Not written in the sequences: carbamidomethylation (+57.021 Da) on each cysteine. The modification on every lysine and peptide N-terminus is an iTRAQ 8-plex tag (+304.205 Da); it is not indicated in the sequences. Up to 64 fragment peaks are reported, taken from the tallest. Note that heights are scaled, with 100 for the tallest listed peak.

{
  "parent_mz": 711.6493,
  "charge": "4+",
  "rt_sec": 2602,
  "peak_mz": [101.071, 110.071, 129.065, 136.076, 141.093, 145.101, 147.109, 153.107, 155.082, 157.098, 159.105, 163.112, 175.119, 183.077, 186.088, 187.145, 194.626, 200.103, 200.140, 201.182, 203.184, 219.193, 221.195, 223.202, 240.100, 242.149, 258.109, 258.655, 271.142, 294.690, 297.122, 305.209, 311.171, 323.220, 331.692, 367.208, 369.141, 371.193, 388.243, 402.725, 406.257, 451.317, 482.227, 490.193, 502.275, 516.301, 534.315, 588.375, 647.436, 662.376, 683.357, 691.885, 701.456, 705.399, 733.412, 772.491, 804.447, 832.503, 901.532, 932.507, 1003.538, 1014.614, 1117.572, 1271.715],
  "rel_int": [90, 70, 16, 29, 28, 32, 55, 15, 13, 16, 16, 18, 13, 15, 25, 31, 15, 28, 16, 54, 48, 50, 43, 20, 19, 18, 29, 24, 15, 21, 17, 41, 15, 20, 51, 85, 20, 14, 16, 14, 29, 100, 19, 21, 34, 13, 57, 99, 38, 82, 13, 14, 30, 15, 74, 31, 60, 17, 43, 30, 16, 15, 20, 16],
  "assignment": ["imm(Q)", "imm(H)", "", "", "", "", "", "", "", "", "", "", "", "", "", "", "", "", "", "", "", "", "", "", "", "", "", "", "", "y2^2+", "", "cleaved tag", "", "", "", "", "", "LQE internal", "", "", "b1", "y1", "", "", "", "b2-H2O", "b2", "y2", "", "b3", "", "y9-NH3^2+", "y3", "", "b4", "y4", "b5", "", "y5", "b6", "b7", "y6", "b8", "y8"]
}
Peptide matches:
1. TQQAAQANITLQEQIEAIHK 0.99
Molecular formula: C109[13C]14H207N35[15N]2O39
Monoisotopic mass: 2842.5762 Da
Backbone bonds with an ion: 15 of 19
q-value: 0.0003
Source protein: Splicing factor 3A subunit 1 (SF3A1, A0A452F5T9)
Species: Capra hircus
Residues the ladder does not order: I9-Q12, E13-Q14

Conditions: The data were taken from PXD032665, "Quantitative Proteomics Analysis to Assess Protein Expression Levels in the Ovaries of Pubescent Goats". Taxonomy: Capra hircus. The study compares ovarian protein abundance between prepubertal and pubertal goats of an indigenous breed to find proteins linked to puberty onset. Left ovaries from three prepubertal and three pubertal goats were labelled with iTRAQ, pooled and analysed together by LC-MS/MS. Sample conditions: strain: Anhui white goat; material: ovary; itraq mix: prepubertal and pubertal ovaries. The protease used was trypsin. The data come from Q Exactive HF.